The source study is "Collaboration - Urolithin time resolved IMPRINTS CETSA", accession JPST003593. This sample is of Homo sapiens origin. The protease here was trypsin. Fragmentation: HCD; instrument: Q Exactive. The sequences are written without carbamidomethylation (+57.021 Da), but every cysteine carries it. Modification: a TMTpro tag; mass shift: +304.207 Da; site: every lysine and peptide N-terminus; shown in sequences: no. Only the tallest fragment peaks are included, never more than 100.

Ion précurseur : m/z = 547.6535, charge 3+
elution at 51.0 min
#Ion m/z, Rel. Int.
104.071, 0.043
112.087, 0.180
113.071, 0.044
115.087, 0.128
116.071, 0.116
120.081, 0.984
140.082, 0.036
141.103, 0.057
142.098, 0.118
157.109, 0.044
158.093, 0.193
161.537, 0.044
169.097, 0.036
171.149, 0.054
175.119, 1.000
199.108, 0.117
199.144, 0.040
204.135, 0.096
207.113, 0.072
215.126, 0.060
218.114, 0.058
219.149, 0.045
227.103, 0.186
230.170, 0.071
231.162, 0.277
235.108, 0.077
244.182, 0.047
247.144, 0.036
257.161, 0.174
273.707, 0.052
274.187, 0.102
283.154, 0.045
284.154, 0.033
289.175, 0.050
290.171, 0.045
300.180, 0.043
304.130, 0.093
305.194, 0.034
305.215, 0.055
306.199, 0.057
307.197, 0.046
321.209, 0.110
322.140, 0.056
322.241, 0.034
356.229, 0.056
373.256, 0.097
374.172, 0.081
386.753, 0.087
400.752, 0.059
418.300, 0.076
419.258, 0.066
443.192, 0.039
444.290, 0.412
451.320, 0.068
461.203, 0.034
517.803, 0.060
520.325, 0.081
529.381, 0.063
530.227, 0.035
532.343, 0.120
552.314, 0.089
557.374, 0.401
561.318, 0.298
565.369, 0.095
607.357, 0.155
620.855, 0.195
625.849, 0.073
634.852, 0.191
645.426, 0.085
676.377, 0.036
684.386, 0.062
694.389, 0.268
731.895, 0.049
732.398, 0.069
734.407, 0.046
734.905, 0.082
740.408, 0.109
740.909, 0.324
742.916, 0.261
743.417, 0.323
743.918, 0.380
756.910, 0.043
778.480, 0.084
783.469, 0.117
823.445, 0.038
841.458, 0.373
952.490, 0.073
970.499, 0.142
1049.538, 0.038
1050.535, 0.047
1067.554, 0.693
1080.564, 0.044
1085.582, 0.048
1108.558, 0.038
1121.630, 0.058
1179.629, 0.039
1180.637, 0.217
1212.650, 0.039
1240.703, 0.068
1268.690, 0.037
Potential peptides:
1. RIPEFSSFVVR (confidence 99%)
PTMs: only the fixed ones
Calculated mass: 1639.9371 Da
Bond coverage: 10 of 10
Source protein: Aspartate--tRNA ligase, mitochondrial (DARS2, Q6PI48)
Residues: 40-50
Protein's organism: Homo sapiens
Stretches of unproven order: none
Peak identities: {"112.087": "imm R-NH3", "120.081": "imm F", "157.109": "y1-H2O", "158.093": "y1-NH3", "171.149": "VV-CO internal", "175.119": "y1", "199.108": "PE-CO internal", "199.144": "VV internal", "207.113": "FS-CO internal", "219.149": "FV-CO internal", "227.103": "PE internal", "231.162": "b1++", "235.108": "FS internal", "247.144": "FV internal", "257.161": "y2-NH3", "274.187": "y2", "304.130": "FSS-H2O internal", "305.215": "whole tag", "322.140": "FSS internal", "356.229": "y3-NH3", "373.256": "y3", "374.172": "PEF internal", "400.752": "b4++", "461.203": "PEFS internal", "517.803": "b6++", "520.325": "y4", "552.314": "b7-H2O++", "557.374": "b2-NH3", "561.318": "b7++", "607.357": "y5", "625.849": "b8-H2O++", "634.852": "b8++", "676.377": "y6-H2O", "684.386": "b9++", "694.389": "y6", "783.469": "b4-NH3", "823.445": "y7-H2O", "841.458": "y7", "952.490": "y8-H2O", "970.499": "y8", "1049.538": "y9-H2O", "1050.535": "y9-NH3", "1067.554": "y9", "1121.630": "b7", "1180.637": "y10", "1240.703": "a8", "1268.690": "b8"}